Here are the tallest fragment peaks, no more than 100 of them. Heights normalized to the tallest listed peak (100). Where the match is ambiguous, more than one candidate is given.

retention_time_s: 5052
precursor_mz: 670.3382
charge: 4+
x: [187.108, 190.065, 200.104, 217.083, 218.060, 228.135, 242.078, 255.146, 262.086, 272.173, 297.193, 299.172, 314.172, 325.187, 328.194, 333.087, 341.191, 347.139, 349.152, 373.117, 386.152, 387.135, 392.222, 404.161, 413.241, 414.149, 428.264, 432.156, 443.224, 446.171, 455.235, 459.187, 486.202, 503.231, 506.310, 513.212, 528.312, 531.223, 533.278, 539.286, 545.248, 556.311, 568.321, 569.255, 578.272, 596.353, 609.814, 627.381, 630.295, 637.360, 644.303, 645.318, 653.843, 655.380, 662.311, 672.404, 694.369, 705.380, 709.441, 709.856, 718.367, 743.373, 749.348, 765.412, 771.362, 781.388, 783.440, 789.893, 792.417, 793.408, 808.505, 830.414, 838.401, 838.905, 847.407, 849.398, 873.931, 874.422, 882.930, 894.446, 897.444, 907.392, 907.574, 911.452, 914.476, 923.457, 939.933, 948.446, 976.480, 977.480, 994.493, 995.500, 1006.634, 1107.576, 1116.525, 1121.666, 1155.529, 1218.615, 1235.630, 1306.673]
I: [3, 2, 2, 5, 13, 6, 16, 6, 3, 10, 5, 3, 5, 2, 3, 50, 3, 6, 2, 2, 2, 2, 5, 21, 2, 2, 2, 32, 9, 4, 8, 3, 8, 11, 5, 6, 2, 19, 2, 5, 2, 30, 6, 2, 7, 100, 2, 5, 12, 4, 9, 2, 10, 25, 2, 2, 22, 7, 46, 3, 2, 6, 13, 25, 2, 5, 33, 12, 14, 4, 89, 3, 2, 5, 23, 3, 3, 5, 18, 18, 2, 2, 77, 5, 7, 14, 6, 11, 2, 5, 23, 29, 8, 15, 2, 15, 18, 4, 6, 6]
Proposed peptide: KENALVQMADGSQAQLAMSHLNGHK (confidence 99%)
Elemental formula: C111H184N36O37S2
Bond coverage: 17 of 24
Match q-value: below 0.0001
From protein: Polypyrimidine tract-binding protein 1 (Ptbp1, P17225)
Protein positions: 398-422
Taxon: Mus musculus
Peaks accounted for:
b7	783.440
b5	556.311
y9 isotope	995.500
b6	655.380
y9	994.493
y16(2+)	847.407
y17(2+)	882.930
y10	1107.576
y8	923.457
y7	792.417
y15(2+)	789.893
y18(2+)	948.446
y12(2+)	653.843
b4	443.224
y4	455.235
y6	705.380
b8	914.476
y5	568.321
y11	1235.630
y12	1306.673
y18-NH3(2+)	939.933
b7(2+)	392.222
a6	627.381
y9-NH3	977.480
y17-NH3(2+)	874.422
y16-NH3(2+)	838.905
y15-NH3(2+)	781.388
b5-NH3	539.286
y11-NH3	1218.615
int QMAD	446.171
b6-H2O	637.360
b6(2+)	328.194
y3	341.191
int NAL	299.172
y17-H2O(2+)	873.931
y9-H2O	976.480
a5	528.312
y16-H2O(2+)	838.401
y12-NH3(2+)	645.318
b8-NH3	897.444
y11-NH3(2+)	609.814

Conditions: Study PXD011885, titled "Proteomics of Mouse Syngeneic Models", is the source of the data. This one is from Mus musculus. Recorded for this sample: strain: EL4; tumor type: T cell lymphoma; extract: membrane-enriched fraction. Cleavage enzyme: trypsin. The instrument in this experiment was Q Exactive; ions were fragmented by HCD.